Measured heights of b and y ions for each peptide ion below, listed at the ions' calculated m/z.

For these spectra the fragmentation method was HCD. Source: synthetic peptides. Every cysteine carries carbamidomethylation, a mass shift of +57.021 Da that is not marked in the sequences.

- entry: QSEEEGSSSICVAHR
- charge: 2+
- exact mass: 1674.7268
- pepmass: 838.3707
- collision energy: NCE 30
# ProductMz	relative abundance	ion
175.119	343	y1
216.098	143	b2
312.178	180	y2
345.140	125	b3
383.215	637	y3
601.783	117	y11 2+
642.314	464	y5
755.398	105	y6
842.430	285	y7
929.462	545	y8
1073.516	999	y10
1202.558	556	y11
1331.601	135	y12
1460.643	115	y13

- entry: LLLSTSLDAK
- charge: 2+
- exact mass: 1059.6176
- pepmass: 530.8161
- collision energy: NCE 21
# ProductMz	relative abundance	ion
147.113	9	y1
218.150	33	y2
227.175	710	b2
333.177	13	y3
340.259	121	b3
417.732	93	y8 2+
427.292	32	b4
446.261	15	y4
474.274	35	y9 2+
528.339	7	b5
533.293	50	y5
615.371	4	b6
634.341	95	y6
721.373	393	y7
728.455	3	b7
834.457	999	y8
843.482	16	b8
947.541	67	y9

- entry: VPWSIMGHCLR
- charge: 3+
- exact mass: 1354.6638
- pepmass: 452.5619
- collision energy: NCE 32
# ProductMz	relative abundance	ion
175.119	175	y1
197.128	119	b2
288.203	116	y2
293.150	267	y4 2+
321.661	163	y5 2+
383.208	25	b3
387.181	426	y6 2+
443.723	197	y7 2+
448.234	504	y3
487.239	757	y8 2+
580.279	496	y9 2+
585.293	257	y4
628.805	113	y10 2+
642.314	893	y5
773.355	999	y6
886.439	278	y7
973.471	597	y8
1159.550	77	y9